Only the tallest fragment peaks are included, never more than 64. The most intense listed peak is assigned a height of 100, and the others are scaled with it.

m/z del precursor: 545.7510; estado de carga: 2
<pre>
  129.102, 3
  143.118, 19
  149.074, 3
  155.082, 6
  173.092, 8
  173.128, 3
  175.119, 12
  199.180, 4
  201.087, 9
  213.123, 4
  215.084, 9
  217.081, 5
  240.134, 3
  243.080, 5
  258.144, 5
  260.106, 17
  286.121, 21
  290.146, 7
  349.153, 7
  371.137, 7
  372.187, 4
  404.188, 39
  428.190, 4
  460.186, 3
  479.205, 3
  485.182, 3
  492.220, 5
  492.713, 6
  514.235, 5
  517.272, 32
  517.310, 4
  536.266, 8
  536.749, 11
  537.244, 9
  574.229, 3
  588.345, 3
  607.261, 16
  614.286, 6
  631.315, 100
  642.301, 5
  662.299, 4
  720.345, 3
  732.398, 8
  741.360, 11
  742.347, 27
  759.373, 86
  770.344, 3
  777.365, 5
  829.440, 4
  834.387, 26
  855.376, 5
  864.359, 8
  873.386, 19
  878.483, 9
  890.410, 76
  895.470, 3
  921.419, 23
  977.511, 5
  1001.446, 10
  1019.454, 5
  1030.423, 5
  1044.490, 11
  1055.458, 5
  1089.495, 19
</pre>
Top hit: AT[Formyl]MQNLNDR
Est. probability: 90%
Molecular formula: C42H71N15O17S | Monoisotopic mass: 1089.4873 Da | Error: +0.1 ppm | Matched intensity: 60% | Backbone bonds with an ion: 8 of 8 | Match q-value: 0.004 | Observed mass: 1089.487 Da
Peak annotations: 173.092 is a2 | 175.119 is y1 | 201.087 is b2 | 260.106 is internal MQ | 290.146 is y2 | 404.188 is y3 | 460.186 is b4 | 517.272 is y4 | 536.749 is parent-H2O²⁺ | 574.229 is b5 | 614.286 is y5-NH3 | 631.315 is y5 | 741.360 is y6-H2O | 742.347 is y6-NH3 | 759.373 is y6 | 873.386 is y7-NH3 | 890.410 is y7 | 1001.446 is y8-H2O | 1019.454 is y8

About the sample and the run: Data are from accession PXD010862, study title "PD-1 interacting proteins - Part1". Sample species: Mus musculus. Conditions of this sample: material: CD4+ effector T cells; extract: Strep-Tactin affinity purification of PD-1 complexes. The protease here was trypsin. MS/MS acquired on Orbitrap Fusion Lumos. Where isotope peaks gave a fragment's charge, it was converted to its singly charged m/z.